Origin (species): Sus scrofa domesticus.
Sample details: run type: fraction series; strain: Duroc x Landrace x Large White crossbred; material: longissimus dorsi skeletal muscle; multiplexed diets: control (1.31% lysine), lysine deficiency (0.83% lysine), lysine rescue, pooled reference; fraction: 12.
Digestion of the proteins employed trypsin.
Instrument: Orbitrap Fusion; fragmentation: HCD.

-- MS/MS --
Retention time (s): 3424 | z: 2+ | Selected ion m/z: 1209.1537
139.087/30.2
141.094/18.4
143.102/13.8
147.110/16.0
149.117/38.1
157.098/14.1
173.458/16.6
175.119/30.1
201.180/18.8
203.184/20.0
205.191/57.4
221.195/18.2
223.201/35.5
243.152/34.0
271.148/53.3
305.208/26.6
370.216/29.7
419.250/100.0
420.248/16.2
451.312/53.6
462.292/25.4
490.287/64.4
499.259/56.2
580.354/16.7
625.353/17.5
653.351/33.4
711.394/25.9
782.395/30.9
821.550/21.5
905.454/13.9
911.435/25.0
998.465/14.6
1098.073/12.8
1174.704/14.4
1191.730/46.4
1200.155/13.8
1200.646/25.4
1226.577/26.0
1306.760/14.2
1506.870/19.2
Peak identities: y1 +R = 175.119 | y4 +TLK[+304.2054] = 821.550 | y7 +QLE = 1191.730 | y8 +D = 1306.760 | y10 +SL = 1506.870 | b1 +[+304.2054]-N = 419.250 | b2 +A = 490.287 | b3 +Y = 653.351 | b4 +E = 782.395 | b5 +E = 911.435 | b6 +S = 998.465 | b8 +LD = 1226.577 | y7-NH3 = 1174.704 | a2 = 462.292 | a3 = 625.353 | prec-H2O 2+ = 1200.155 | prec-NH3 2+ = 1200.646 | tag ion = 305.208
Candidate peptides: {"[+304.2054]-NAYEESLDQLETLK[+304.2054]R": "very high, 99%"}
Modifications: an iTRAQ 8-plex tag on the N-terminus and an iTRAQ 8-plex tag on K14 | Elemental formula: C91[13C]14H173N27[15N]2O35 | Mass error: -5.4 ppm | Bond coverage: 10 of 14 | Neutral mass: 2416.293 Da